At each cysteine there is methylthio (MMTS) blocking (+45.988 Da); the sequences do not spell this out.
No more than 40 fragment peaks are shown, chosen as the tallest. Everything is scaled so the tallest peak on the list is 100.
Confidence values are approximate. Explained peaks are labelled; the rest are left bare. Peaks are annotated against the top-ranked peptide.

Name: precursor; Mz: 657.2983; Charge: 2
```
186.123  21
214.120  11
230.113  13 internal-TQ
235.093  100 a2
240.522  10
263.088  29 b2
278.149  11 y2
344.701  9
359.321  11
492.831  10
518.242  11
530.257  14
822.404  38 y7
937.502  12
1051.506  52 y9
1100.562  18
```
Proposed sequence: CITQNSETIMK - 90%
Modifications: only the fixed ones
Theoretical neutral mass: 1312.5825 Da
Bonds covered: 3 of 10
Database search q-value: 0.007
Protein match: Sodium-dependent neutral amino acid transporter B(0)AT2 (SLC6A15, Q9H2J7)
Organism: Homo sapiens
Residues the ladder does not order: C1-I2, T3-Q4, N5-I9, M10-K11

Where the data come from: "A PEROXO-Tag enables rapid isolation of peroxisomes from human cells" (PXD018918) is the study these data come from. Organism of origin: Homo sapiens. Sample details: strain: HEK293T; material: whole-cell lysate; extract: none (whole-cell digest); pool: Control-PEROXO and HA-PEROXO cells combined, high pH fractionated. The sample was digested using trypsin. Run on Q Exactive HF-X.